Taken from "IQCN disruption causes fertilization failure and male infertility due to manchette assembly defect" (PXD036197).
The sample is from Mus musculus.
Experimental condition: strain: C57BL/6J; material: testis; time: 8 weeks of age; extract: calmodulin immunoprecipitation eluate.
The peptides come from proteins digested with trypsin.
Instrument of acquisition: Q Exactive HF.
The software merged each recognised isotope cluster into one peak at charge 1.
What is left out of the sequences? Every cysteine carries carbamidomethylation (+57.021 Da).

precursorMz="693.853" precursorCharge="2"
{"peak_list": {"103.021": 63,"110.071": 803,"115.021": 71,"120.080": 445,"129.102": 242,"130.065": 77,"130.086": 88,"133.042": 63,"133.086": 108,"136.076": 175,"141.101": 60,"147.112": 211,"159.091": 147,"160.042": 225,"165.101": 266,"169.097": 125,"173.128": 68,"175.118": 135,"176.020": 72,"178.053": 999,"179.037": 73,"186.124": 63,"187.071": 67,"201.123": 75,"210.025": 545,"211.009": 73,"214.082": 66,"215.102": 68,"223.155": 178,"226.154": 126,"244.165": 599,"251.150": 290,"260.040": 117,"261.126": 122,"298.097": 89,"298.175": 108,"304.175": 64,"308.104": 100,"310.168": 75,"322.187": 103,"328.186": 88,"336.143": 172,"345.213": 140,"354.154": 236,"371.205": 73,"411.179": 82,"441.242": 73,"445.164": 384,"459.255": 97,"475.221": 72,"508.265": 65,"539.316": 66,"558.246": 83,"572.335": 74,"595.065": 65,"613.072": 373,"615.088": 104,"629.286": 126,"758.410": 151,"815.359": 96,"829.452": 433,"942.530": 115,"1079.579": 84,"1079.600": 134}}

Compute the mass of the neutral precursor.
1385.691 Da, found by subtracting 1.00728 from the m/z and multiplying the difference by 2.

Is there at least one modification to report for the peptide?
None to report.

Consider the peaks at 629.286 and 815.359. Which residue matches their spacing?
The gap amounts to 186.073; the matching residue is tryptophan (W) at residue mass 186.079.

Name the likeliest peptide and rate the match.
FCHLAWINTPK - secure, 99%

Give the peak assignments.
imm H = 110.07 | imm F = 120.08 | y1-H2O = 129.10 | y1-NH3 = 130.09 | imm C(cam) = 133.04 | y1 = 147.11 | imm W = 159.09 | int(HL-CO) = 223.16 | y2-H2O = 226.15 | y2 = 244.17 | int(HL) = 251.15 | int(CH) = 298.10 | b2 = 308.10 | int(HLA) = 322.19 | y3-NH3 = 328.19 | y3 = 345.21 | y6-NH3++ = 371.21 | int(CHL) = 411.18 | y4-H2O = 441.24 | b3 = 445.16 | y4 = 459.26 | int(HLAW) = 508.27 | b4 = 558.25 | y5 = 572.34 | b5 = 629.29 | y6 = 758.41 | b6 = 815.36 | y7 = 829.45 | y8 = 942.53 | y9 = 1079.60

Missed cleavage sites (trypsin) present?
It has none.

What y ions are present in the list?
y1, y2, y3, y4, y5, y6, y7, y8 and y9.

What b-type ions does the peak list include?
b2, b3, b4, b5 and b6.